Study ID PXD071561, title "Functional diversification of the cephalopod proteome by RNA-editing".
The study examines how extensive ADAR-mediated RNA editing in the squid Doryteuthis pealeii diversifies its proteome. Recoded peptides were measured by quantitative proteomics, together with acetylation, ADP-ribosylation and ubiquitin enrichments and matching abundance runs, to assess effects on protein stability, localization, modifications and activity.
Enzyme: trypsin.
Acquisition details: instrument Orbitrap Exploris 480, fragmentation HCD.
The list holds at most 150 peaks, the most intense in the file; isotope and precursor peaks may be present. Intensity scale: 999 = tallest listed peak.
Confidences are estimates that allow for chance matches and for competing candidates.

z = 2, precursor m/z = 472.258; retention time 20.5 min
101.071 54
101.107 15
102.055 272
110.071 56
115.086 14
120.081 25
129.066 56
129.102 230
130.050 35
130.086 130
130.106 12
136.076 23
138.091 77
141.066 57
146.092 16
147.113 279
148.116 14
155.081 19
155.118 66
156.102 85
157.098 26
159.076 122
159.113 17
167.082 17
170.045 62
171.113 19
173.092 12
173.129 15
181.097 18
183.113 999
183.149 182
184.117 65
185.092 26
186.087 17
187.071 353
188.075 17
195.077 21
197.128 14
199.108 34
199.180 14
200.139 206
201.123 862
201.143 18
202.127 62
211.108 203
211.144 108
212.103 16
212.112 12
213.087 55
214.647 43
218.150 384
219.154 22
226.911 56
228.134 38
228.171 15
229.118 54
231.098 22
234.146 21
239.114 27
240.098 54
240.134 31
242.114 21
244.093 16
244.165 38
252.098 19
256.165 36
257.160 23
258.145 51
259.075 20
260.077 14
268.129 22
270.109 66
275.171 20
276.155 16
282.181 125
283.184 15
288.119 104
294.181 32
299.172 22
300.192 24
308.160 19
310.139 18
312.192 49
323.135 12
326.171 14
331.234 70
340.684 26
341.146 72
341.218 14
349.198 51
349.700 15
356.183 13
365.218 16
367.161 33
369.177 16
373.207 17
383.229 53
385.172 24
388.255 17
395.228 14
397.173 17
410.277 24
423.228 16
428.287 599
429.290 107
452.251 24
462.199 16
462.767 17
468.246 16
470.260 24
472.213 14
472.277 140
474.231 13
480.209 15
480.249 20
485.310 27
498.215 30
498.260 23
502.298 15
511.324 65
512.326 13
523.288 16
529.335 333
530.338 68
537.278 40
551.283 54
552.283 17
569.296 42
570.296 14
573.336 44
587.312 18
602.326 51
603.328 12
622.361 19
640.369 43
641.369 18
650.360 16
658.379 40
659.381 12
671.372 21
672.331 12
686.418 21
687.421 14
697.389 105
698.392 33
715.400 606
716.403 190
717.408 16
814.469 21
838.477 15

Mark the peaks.
147.113 y1+; 218.150 y2+; 331.234 y3+; 428.287 y4+; 214.647 y4++; 529.335 y5+; 658.379 y6+; 715.400 y7+; 814.469 y8+; 229.118 b2+; 129.102 y1-H2O+; 130.086 y1-NH3+; 200.139 y2-H2O+; 410.277 y4-H2O+; 511.324 y5-H2O+; 256.165 y5-H2O++; 640.369 y6-H2O+; 697.389 y7-H2O+; 349.198 y7-H2O++; 211.108 b2-H2O+; 268.129 b3-H2O+; 397.173 b4-H2O+; 498.215 b5-H2O+; 102.055 a1+; 201.123 a2+; 258.145 a3+; 157.098 internal-VG; 159.076 internal-GE-CO; 171.113 internal-TP-CO; 181.097 internal-TP-H2O; 183.149 internal-PI-CO; 187.071 internal-GE; 199.108 internal-TP; 211.144 internal-PI; 213.087 internal-ET-H2O; 231.098 internal-ET; 270.109 internal-GET-H2O; 282.181 internal-PIA; 288.119 internal-GET; 294.181 internal-TPI-H2O; 312.192 internal-TPI; 383.229 internal-TPIA; 385.172 internal-GETP; 101.107 K immonium; 130.106 y1-H2O+ isotope; 148.116 y1+ isotope; 188.075 internal-GE isotope; 201.143 y2-H2O+ isotope; 202.127 a2+ isotope; 212.112 b2-H2O+ isotope; 219.154 y2+ isotope; 283.184 internal-PIA isotope; 349.700 y7-H2O++ isotope; 429.290 y4+ isotope; 512.326 y5-H2O+ isotope; 530.338 y5+ isotope; 641.369 y6-H2O+ isotope; 659.381 y6+ isotope; 698.392 y7-H2O+ isotope; 716.403 y7+ isotope; 717.408 y7+ 2nd isotope

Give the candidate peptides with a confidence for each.
EVGETPIAK (99%)

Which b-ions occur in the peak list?
b2.

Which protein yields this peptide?
Sodium/potassium-transporting ATPase subunit alpha (A4LAB2), residues 283 to 291.

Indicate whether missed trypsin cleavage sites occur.
Count: 0.